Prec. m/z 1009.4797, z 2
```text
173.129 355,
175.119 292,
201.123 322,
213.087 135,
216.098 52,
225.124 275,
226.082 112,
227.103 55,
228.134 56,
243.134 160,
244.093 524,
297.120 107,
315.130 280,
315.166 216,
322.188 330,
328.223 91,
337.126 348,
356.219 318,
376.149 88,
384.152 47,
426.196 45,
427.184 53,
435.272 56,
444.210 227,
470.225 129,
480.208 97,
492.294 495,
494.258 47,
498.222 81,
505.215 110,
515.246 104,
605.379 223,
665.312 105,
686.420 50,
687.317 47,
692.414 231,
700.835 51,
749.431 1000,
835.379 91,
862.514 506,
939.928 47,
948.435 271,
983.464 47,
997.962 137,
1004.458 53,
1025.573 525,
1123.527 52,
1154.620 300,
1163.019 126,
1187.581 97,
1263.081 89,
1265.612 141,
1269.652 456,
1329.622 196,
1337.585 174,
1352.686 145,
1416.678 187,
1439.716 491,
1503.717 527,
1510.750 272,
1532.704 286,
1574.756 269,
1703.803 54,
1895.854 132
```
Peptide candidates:
1. SLNEASM[+15.9949]DEYLGSLGLFR - 99%
Modified residues: oxidation on M7 | Elemental formula: C87H136N22O31S | Monoisotopic mass: 2016.9463 Da | Precursor mass error: -0.7 ppm | Backbone bonds with an ion: 16 of 17 | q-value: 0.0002 | Protein's organism: Homo sapiens | Precursor neutral mass: 2016.945 Da | Order not shown by the fragments: S1-L2
Ion assignments: 175.119 (y1), 322.188 (y2), 435.272 (y3), 492.294 (y4), 605.379 (y5), 692.414 (y6), 749.431 (y7), 862.514 (y8), 1025.573 (y9), 1154.620 (y10), 1269.652 (y11), 1416.678 (y12), 1503.717 (y13), 1574.756 (y14), 1703.803 (y15), 201.123 (b2), 315.166 (b3), 444.210 (b4), 515.246 (b5), 1352.686 (y12-CH4SO), 1439.716 (y13-CH4SO), 1510.750 (y14-CH4SO), 426.196 (b4-H2O), 427.184 (b4-NH3), 498.222 (b5-NH3), 173.129 (a2), 216.098 (internal NE-CO), 226.082 (internal NE-H2O), 228.134 (internal LN), 244.093 (internal NE), 297.120 (internal NEA-H2O), 315.130 (internal NEA)

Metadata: The origin of the sample is Homo sapiens. Sample details: strain: HEK293T; material: cells (anti-FLAG immunoprecipitate); treatment: empty vector control; time: 48 h after transfection; extract: glycine eluate, trypsin digest. The proteins were cleaved with trypsin. The mass spectrometer used was Q Exactive, with HCD as the fragmentation method.